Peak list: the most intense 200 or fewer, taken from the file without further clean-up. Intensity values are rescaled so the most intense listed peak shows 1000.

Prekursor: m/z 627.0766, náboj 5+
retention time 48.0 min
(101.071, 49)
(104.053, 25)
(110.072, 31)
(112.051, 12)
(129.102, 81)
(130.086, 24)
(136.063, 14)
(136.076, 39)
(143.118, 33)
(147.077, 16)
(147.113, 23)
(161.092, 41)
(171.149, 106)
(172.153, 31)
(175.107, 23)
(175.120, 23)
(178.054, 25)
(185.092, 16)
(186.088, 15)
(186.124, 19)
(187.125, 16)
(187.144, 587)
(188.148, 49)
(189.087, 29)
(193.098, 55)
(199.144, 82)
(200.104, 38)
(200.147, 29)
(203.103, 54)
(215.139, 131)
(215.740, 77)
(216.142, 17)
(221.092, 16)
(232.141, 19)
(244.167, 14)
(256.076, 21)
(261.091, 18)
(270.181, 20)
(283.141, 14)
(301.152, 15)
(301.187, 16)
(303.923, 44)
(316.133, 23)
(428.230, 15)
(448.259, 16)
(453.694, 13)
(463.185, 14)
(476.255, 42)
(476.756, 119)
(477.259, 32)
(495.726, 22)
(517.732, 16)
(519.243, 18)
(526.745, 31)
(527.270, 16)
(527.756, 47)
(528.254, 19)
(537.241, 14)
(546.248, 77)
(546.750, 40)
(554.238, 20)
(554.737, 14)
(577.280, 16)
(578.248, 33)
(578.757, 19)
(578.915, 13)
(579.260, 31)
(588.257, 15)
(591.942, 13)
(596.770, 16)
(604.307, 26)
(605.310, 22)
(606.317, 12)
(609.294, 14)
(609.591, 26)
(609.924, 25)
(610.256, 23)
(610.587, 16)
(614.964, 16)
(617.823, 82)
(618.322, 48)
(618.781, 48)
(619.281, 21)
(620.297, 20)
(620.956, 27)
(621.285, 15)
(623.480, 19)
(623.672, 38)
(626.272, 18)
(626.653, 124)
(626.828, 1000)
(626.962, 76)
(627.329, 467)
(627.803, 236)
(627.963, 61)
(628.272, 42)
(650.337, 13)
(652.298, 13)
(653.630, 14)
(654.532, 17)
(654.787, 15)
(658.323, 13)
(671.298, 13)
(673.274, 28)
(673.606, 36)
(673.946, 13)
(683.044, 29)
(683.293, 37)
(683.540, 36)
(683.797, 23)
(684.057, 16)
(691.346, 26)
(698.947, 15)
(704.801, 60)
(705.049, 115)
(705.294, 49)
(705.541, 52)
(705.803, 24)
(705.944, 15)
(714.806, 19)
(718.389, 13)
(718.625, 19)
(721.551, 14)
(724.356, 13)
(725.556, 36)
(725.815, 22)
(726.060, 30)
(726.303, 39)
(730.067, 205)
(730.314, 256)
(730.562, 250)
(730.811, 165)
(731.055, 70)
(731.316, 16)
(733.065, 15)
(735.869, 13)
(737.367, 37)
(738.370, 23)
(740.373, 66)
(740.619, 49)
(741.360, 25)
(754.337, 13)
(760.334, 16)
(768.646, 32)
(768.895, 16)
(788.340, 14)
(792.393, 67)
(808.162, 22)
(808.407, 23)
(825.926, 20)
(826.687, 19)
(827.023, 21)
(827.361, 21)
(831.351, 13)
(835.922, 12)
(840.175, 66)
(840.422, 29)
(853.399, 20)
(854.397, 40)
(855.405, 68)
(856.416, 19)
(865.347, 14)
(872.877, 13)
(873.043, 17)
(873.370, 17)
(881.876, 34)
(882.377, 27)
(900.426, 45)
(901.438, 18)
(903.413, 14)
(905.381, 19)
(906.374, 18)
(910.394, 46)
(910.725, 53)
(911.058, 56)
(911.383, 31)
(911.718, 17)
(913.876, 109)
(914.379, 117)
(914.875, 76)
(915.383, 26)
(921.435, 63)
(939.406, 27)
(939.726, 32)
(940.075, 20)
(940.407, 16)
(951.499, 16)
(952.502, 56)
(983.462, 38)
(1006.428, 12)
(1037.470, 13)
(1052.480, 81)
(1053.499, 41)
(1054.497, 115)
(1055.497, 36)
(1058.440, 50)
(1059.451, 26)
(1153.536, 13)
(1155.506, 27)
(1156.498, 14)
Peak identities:
y1+ +K	147.113
y2+ +P	244.167
y3+ +G	301.187
y4+ +F	448.259
y9+	1058.440
y10+ +P	1155.506
y10++	578.248
y14++	865.347
y15++ +P	913.876
y15+++	609.591
y16+++ +K	652.298
y17++ +G	1006.428
y17+++	671.298
y21+++	826.687
y24+++ +GGH	910.394
y25+++ +S	939.406
b2+ +TL	215.139
b9+	854.397
b19++	1037.470
y1-H2O+	129.102
y1-NH3+	130.086
y15-CH4SO++	881.876
y15-NH3++	905.381
a2+	187.144
precursor-H2O^5	623.480
precursor-NH3^5	623.672
imm M	104.053
imm H	110.072
imm Y	136.076
a2+ 13C	188.148
b2+ 13C	216.142
y15+++ 13C	609.924
y15+++ 13C2	610.256
y15+++ 13C3	610.587
y21+++ 13C	827.023
y21+++ 13C2	827.361
y15-CH4SO++ 13C	882.377
y24+++ 13C	910.725
y24+++ 13C2	911.058
y15++ 13C	914.379
y15++ 13C2	914.875
y15++ 13C3	915.383
y9+ 13C	1059.451
Call: TLTSGGHAEHEGKPYC(+57.02)NHPC(+57.02)YS(-18.01)AM(+15.99)FGPK 30% or something else 70%

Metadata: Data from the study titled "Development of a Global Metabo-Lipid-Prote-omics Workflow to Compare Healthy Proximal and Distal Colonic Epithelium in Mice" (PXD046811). organism=Mus musculus. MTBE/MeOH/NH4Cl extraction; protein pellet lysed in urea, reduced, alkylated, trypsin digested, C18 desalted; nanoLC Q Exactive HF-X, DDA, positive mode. Recorded for this sample: genotype: wild type; health: healthy. For digestion, trypsin was used. Acquisition: HCD on Q Exactive HF-X.